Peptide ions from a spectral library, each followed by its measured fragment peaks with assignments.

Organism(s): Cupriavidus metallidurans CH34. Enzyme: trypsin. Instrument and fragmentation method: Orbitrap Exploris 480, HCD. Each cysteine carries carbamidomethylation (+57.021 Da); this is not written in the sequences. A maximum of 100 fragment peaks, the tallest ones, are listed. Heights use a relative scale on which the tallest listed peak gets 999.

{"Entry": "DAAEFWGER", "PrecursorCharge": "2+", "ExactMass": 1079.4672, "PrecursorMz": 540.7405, "msms": [[187.071, 999, "b2"], [159.077, 916, "a2"], [244.165, 872], [185.165, 837], [694.331, 733, "y5"], [129.102, 653], [175.119, 574, "y1"], [727.398, 566], [120.081, 559, "imm(F)"], [256.166, 512], [371.155, 474], [547.262, 472, "y4"], [894.410, 460, "y7"], [484.239, 427], [823.372, 426, "y6"], [826.466, 411], [143.081, 332], [115.087, 330], [213.160, 313], [361.182, 312, "y3"], [284.124, 308], [147.113, 293], [671.275, 287], [640.367, 269], [186.123, 267], [523.338, 266], [258.108, 259, "b3"], [211.144, 258], [183.149, 239], [583.308, 225], [136.076, 213], [201.087, 210], [340.188, 209], [456.245, 197], [524.322, 193], [470.225, 187], [322.187, 184], [397.208, 184], [219.149, 179], [159.092, 172, "imm(W)"], [737.457, 168], [281.102, 155], [213.087, 155], [157.133, 153], [221.128, 153], [141.065, 136], [185.131, 127], [369.213, 126], [280.100, 125], [719.396, 124], [226.154, 124], [411.233, 121], [173.092, 118], [130.087, 118], [398.178, 118], [534.272, 117], [453.271, 115], [173.128, 115], [155.117, 114], [252.105, 111], [718.392, 110], [383.168, 110], [831.433, 107], [187.107, 104], [654.253, 100], [513.208, 99], [251.104, 99], [425.270, 96], [203.121, 95], [244.094, 94], [555.315, 94], [230.114, 89, "a3"], [260.197, 88], [411.163, 87], [253.094, 83], [530.239, 82, "y4-NH3"], [279.097, 81], [300.119, 80], [770.342, 80], [805.369, 79, "y6-H2O"], [850.539, 77], [201.124, 74], [320.686, 73], [565.296, 72], [266.123, 71], [247.144, 71], [428.283, 71], [939.566, 68], [344.157, 65, "y3-NH3"], [357.250, 65], [638.389, 63], [158.093, 63, "y1-NH3"], [868.427, 63], [185.093, 63], [525.302, 62], [197.129, 61], [215.139, 59], [261.120, 58], [626.302, 56], [367.234, 56]]}
Assignment confidence: almost certain, 99%

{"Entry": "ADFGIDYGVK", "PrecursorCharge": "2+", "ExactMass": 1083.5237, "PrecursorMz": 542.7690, "msms": [[120.081, 999, "imm(F)"], [751.398, 436, "y7"], [466.265, 229, "y4"], [159.076, 201, "a2"], [187.071, 192, "b2"], [141.066, 191], [581.293, 180, "y5"], [235.108, 130, "internal DF-CO"], [303.202, 121, "y3"], [898.466, 118, "y8"], [694.378, 118, "y6"], [147.113, 116, "y1"], [302.098, 113], [572.351, 99], [685.435, 99], [129.102, 90, "y1-H2O"], [336.119, 71, "internal DYG"], [205.097, 49, "internal FG"], [246.181, 48, "y2"], [130.086, 46, "y1-NH3"], [473.284, 44], [115.087, 39], [401.168, 38], [286.139, 35, "internal GID"], [433.206, 31, "internal DFGI"], [1013.503, 28], [300.134, 27], [136.076, 25, "imm(Y)"], [177.102, 25, "internal FG-CO"], [373.157, 24], [279.097, 24, "internal DY"], [320.123, 24, "internal DFG"], [143.118, 23, "internal GI-CO"], [506.226, 23], [263.102, 21, "internal DF"], [577.297, 21], [784.498, 20], [492.208, 19], [435.187, 19, "internal DYGV"], [449.203, 18, "internal GIDY"], [345.156, 18], [348.118, 18], [407.194, 18], [251.103, 16, "internal DY-CO"], [221.092, 15, "internal YG"], [171.113, 15, "internal GI"], [478.227, 15], [605.291, 14], [402.247, 14], [175.086, 13], [175.119, 13], [520.273, 13], [187.106, 13], [288.134, 12], [391.160, 12, "b4"], [159.091, 12], [637.417, 11], [900.490, 11], [393.139, 10]]}
Assignment confidence: almost certain, 99%

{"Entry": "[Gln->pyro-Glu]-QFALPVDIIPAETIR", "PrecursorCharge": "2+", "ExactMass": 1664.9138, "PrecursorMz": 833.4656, "msms": [[686.382, 999, "y6"], [1223.696, 958, "y11"], [312.155, 637, "internal PVD"], [1027.576, 531, "y9"], [169.133, 352, "internal PV-CO"], [799.466, 350, "y7"], [425.238, 349, "internal LPVD"], [912.550, 263, "y8"], [599.313, 181], [397.244, 175], [197.128, 149, "internal PV"], [330.144, 148, "b3"], [1126.643, 129, "y10"], [175.118, 125, "y1"], [443.228, 82, "b4"], [538.324, 73, "internal PVDII"], [415.234, 71, "a4"], [302.149, 64, "a3"], [389.250, 62, "y3"], [669.358, 60, "y6-NH3"], [185.128, 48], [510.330, 43], [712.392, 40], [300.158, 38], [401.212, 36], [384.187, 31], [298.139, 28, "internal PAE"], [612.353, 28, "y11 2+"], [259.107, 26, "b2"], [157.133, 26], [399.189, 25, "internal PAET"], [169.097, 25, "internal PA"], [1091.528, 25], [875.461, 24], [211.145, 23, "internal LP"], [229.118, 23, "internal DI"], [976.512, 22], [1212.599, 21], [262.085, 20], [518.295, 20, "y4"], [581.302, 19], [183.149, 19, "internal LP-CO"], [201.122, 19, "internal DI-CO"], [1311.683, 19], [1010.555, 18, "y9-NH3"], [512.266, 18], [668.371, 18, "y6-H2O"], [1179.667, 17], [626.356, 17], [606.810, 16], [375.169, 16], [1206.673, 15, "y11-NH3"], [1205.655, 15], [240.171, 15], [1382.725, 15], [171.112, 15], [381.175, 15], [642.353, 14], [494.260, 14], [782.437, 13, "y7-NH3"], [1199.600, 13], [540.286, 13, "b5"], [915.439, 13], [1026.540, 13], [288.204, 13, "y2"], [328.187, 13, "internal VDI"], [935.487, 13], [589.334, 12, "y5"], [727.389, 12], [228.135, 12], [555.292, 12], [656.344, 12], [484.278, 12], [200.140, 12], [492.320, 12], [231.112, 11, "a2"], [1224.071, 11], [1204.594, 11], [187.071, 11], [601.328, 11], [185.165, 10], [582.292, 10], [1083.576, 10]]}
Assignment confidence: almost certain, 99%

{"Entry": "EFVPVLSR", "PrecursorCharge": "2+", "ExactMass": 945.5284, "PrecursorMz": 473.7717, "msms": [[721.399, 999], [175.119, 815, "y1"], [571.355, 662, "y5"], [199.180, 642], [120.081, 545, "imm(F)"], [159.092, 335], [249.124, 324, "a2"], [446.272, 322], [574.333, 295], [365.192, 283], [277.119, 218, "b2"], [252.109, 211], [462.233, 195], [632.335, 194], [130.065, 194], [110.071, 178], [676.365, 154], [158.092, 147, "y1-NH3"], [488.254, 144], [229.128, 140], [561.296, 139], [272.170, 129], [141.102, 127], [286.181, 126, "y5 2+"], [169.097, 121], [159.112, 121], [557.302, 119], [129.103, 112], [227.176, 112], [169.134, 110], [143.118, 109], [359.240, 106], [573.339, 105], [375.238, 104, "y3"], [201.123, 96], [173.127, 96], [834.475, 94], [670.425, 91, "y6"], [269.126, 91], [605.311, 89], [104.053, 89], [246.155, 89], [101.071, 88], [197.128, 85], [157.133, 85], [175.136, 83], [457.240, 82], [677.353, 79], [147.114, 73], [116.071, 73], [276.134, 67], [231.111, 66], [102.055, 65, "a1"], [127.086, 65], [183.149, 64], [745.430, 64], [165.102, 64], [358.252, 61], [310.217, 60], [345.229, 60], [324.537, 58], [112.087, 55, "imm(R-NH3)"], [136.076, 52], [658.359, 52], [262.146, 49], [326.696, 49], [129.114, 48, "imm(R)"], [120.181, 48], [106.494, 48]]}
Assignment confidence: highly likely, 95%